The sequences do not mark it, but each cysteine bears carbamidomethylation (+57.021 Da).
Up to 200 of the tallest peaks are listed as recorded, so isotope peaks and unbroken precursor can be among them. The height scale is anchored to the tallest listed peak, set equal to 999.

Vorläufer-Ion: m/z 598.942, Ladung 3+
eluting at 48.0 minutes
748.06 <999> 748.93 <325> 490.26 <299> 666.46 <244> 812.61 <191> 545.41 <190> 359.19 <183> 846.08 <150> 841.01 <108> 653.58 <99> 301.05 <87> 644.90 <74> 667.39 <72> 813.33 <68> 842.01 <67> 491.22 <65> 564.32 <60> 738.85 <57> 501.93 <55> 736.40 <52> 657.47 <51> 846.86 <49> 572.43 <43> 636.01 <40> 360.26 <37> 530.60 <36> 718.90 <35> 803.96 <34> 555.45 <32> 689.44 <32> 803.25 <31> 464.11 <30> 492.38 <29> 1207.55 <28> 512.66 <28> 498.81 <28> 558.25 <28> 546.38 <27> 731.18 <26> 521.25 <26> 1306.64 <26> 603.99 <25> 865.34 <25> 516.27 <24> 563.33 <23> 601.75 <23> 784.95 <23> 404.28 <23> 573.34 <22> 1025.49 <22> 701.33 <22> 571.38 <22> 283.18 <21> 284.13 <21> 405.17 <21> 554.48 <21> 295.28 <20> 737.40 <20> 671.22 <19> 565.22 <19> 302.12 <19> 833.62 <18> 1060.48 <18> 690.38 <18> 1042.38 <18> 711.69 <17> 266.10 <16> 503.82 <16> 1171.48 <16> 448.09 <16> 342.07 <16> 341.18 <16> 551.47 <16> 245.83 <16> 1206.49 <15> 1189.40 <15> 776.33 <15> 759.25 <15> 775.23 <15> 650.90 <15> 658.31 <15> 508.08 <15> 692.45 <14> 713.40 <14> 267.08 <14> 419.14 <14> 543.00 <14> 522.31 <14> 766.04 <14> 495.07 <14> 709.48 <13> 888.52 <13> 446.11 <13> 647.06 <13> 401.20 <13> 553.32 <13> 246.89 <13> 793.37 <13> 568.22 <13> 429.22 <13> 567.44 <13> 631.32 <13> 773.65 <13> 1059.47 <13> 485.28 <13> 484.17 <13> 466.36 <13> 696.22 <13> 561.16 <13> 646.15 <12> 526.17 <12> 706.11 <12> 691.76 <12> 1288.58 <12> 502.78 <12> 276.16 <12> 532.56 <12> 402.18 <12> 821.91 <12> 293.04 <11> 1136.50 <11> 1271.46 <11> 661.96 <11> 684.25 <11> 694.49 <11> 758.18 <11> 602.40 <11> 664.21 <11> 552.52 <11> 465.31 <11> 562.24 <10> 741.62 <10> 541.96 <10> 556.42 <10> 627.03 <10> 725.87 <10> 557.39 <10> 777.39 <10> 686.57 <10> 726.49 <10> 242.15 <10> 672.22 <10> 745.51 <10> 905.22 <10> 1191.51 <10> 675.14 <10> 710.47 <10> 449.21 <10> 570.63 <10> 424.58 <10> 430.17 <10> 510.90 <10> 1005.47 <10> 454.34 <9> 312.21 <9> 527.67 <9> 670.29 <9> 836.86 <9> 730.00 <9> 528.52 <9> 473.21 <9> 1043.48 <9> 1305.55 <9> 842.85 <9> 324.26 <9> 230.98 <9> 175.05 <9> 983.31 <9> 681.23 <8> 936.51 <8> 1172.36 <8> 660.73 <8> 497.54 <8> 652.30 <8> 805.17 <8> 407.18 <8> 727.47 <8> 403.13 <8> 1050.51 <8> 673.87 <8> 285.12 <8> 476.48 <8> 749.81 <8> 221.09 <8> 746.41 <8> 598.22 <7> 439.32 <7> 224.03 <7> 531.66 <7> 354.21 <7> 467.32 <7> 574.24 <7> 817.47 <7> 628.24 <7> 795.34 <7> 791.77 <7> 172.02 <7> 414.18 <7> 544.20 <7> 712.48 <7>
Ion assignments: 359.19 (y3), 490.26 (y4), 295.28 (y5^2), 736.40 (y6), 865.34 (y7), 501.93 (y8^2), 545.41 (y9^2), 601.75 (y10^2), 666.46 (y11^2), 748.06 (y12^2), 812.61 (y13^2), 841.01 (y14^2), 301.05 (b3), 464.11 (b4), 603.99 (b10^2), 653.58 (b11^2), 718.90 (b12^2), 571.38 (y5-18), 283.18 (b3-18), 360.26 (y3 M+1), 465.31 (b4 M+1), 491.22 (y4 M+1), 737.40 (y6 M+1)
First choice: NGEYELSHEFVMPSR
Assignment confidence: near certain
Alternatives: -
Mods: none; Molecular formula: C78H115N21O26S; Calculated mass: 1793.8043 Da; Explained intensity: 46%; Backbone bonds with an ion: 12 of 14; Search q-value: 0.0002; From protein: Uncharacterized protein (TCDM_06028, V5BCY2); Position in protein: 53-67; Neutral mass: 1793.804 Da

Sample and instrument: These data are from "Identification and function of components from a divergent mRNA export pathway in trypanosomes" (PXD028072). Sample origin: Trypanosoma cruzi Dm28c. Proteolytic enzyme: trypsin. Data were collected on LTQ Orbitrap XL ETD. Fragment m/z values are accurate only to about 0.5.